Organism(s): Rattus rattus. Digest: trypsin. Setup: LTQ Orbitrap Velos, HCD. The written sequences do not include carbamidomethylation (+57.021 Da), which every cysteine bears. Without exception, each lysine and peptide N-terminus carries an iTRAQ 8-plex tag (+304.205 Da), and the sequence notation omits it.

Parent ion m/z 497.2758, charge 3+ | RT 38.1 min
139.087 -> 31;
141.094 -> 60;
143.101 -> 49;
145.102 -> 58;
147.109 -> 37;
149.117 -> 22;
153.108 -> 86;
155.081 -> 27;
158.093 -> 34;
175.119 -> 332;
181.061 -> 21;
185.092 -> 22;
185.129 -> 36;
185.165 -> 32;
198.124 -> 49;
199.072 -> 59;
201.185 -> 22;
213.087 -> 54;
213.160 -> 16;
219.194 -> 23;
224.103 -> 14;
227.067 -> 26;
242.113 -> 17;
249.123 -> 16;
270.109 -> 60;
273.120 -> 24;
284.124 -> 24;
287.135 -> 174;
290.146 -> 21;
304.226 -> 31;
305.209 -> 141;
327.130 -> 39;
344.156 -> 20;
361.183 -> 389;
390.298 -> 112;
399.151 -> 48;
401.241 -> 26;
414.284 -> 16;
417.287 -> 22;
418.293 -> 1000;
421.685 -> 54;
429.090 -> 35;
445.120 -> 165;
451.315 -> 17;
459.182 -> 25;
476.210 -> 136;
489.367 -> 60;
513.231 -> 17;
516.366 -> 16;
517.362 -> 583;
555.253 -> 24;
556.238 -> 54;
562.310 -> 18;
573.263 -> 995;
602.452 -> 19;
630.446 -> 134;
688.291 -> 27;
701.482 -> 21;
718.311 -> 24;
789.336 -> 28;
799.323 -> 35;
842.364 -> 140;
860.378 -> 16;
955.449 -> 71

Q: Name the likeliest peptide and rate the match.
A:
1. IVLATDPDADR (confidence 99%)

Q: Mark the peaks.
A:
158.093 y1-NH3
175.119 y1
185.092 int DP-CO
185.129 int LA
185.165 int VL-CO
213.087 int DP
213.160 int VL
273.120 y2-NH3
284.124 int PDA
287.135 y5++
290.146 y2
305.209 whole tag
344.156 y3-NH3
361.183 y3
390.298 a1
399.151 int DPDA
418.293 b1
421.685 y8-H2O++
459.182 y4-NH3
476.210 y4
489.367 a2
517.362 b2
555.253 y5-H2O
556.238 y5-NH3
573.263 y5
602.452 a3
630.446 b3
688.291 y6
701.482 b4
789.336 y7
842.364 y8-H2O
860.378 y8
955.449 y9-H2O

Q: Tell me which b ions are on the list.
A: b1, b2, b3 and b4.